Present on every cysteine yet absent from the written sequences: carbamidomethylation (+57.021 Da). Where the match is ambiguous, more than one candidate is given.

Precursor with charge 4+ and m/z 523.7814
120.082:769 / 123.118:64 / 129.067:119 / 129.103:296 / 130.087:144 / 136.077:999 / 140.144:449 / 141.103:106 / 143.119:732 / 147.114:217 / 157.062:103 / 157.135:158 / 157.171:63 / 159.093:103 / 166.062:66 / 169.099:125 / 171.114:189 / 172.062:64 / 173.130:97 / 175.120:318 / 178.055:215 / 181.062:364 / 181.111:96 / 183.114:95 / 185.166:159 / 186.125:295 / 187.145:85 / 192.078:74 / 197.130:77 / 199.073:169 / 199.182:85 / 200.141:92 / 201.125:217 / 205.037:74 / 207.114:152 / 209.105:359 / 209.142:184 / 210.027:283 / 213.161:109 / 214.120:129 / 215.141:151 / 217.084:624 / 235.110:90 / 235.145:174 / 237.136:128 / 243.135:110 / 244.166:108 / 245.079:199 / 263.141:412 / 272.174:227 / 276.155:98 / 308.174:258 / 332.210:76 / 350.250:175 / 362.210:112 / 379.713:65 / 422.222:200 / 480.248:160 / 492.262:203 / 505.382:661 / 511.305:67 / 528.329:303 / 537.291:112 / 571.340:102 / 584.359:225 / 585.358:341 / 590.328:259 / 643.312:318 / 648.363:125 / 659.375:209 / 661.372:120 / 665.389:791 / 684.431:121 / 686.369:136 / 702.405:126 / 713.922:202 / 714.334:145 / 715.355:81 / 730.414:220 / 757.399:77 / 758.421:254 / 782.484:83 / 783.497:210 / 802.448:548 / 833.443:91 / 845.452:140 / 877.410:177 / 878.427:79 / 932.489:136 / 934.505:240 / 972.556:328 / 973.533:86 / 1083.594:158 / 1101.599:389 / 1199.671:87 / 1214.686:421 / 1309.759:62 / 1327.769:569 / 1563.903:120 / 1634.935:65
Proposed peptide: DENVAHVLLEGLHHQRPK (99%)
PTMs: none | Bond coverage: 13 of 17 | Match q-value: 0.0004 | Protein: Integrin alpha-4 (ITGA4, P13612) | Neutral mass: 2091.096 Da | Residues the ladder does not order: D1-E2, N3-V4, G11-L12, Q15-R16
Ion assignments: 129.10: y1-H2O, 130.09: y1-NH3, 147.11: y1, 217.08: a2, 244.17: y2, 245.08: b2, 308.17: internal VAH, 511.31: y4-NH3, 528.33: y4, 648.36: y5-NH3, 665.39: y5, 713.92: y12++, 802.45: y6, 972.56: y8, 1083.59: y9-H2O, 1101.60: y9, 1214.69: y10, 1309.76: y11-H2O, 1327.77: y11, 1563.90: y13, 1634.94: y14

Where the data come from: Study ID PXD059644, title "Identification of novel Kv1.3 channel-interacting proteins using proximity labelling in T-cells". Sample: Homo sapiens. Proximity-labelling proteomics to find proteins interacting with the Kv1.3 potassium channel in Jurkat T cells. TurboID was fused to the N or C terminus of Kv1.3, or to a C-terminal fusion lacking the PDZ-binding motif, and stably expressed. Biotinylated proteins (streptavidin pull-down) and whole-cell proteomes were compared with untransduced control cells (n=3 per group). Protein digestion was performed with trypsin. The peptides were measured on Q Exactive. Multiply charged fragments may be listed at their singly charged m/z, since the data were charge-deconvoluted.